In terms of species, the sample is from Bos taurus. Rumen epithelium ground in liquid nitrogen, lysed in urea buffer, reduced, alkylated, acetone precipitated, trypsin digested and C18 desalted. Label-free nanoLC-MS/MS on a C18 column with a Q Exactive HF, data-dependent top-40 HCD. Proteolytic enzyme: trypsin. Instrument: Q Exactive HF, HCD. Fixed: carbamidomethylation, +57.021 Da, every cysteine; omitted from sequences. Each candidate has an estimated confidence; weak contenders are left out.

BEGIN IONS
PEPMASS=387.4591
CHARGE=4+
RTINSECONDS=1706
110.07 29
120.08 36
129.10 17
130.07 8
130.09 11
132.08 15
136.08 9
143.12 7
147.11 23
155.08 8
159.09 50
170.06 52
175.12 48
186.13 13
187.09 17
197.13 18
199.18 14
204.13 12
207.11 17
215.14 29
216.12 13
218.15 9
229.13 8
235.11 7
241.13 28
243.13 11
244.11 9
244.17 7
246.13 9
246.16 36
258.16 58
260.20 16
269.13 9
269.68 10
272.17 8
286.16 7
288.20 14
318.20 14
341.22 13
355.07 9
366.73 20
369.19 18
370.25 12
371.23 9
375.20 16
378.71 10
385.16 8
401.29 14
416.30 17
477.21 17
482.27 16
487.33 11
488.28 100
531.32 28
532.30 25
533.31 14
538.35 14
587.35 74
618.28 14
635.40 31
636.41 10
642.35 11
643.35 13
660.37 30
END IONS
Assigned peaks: 110.07: immonium H, 120.08: immonium F, 175.12: y1, 269.68: y4(2+), 288.20: y2, 318.20: y5(2+), 366.73: y6(2+), 401.29: y3, 477.21: b4-NH3, 538.35: y4, 635.40: y5
Rank 1: QLHDFSSPPHLLR
How sure: 99%
Other possibilities: none
Modifications: none
Formula: C70H107N21O19
Theoretical neutral mass: 1545.8052 Da
Matched intensity: 20%
Cleavages seen: 6 of 12
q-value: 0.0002
Taxon: Bos taurus
Neutral mass: 1545.807 Da
Residues whose order the peaks leave open: Q1-S7